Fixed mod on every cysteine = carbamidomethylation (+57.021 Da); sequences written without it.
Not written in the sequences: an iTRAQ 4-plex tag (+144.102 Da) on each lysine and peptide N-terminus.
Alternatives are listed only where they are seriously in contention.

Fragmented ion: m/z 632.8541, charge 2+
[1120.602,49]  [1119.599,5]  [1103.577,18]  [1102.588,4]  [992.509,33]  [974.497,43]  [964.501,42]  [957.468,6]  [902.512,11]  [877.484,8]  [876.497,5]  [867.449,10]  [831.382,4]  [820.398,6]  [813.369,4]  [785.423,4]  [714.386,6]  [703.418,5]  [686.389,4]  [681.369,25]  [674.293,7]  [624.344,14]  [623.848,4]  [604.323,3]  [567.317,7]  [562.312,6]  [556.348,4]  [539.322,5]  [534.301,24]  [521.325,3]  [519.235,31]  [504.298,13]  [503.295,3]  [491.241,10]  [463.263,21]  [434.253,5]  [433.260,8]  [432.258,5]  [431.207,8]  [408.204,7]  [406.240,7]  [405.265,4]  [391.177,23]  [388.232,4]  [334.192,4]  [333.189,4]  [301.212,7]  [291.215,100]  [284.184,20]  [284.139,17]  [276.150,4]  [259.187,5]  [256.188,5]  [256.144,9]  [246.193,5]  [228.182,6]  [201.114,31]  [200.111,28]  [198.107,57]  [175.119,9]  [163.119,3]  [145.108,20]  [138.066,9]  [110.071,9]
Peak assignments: y1 (291.215); b7 (974.497); y7 (964.501); y5 (681.369); y4 (534.301); y3 (463.263); intact tag (145.108); parent-NH3^2+ (624.344); y6 (867.449); int PWF (431.207); b3-NH3 (567.317); b1 (301.212); int PWFAGD (674.293); y2 (406.240); b7-NH3 (957.468); b4-NH3 (714.386); y2-H2O (388.232); b5-NH3 (785.423); parent-H2O^2+ (623.848); a3 (556.348)
Proposed sequence: RPWFAGDK
Probability correct: 99%
Alternative assignments: none found
Monoisotopic mass: 1263.6968 Da
Precursor error: -2.5 ppm
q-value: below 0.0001
Neutral mass: 1263.694 Da
Order not fixed by the main ion series: none

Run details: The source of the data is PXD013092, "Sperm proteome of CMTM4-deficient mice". The sample comes from Mus musculus. Experimental condition: material: sperm; itraq mix: Cmtm4 knockout and wild type. The proteins had been digested by trypsin. Spectra were acquired on Q Exactive.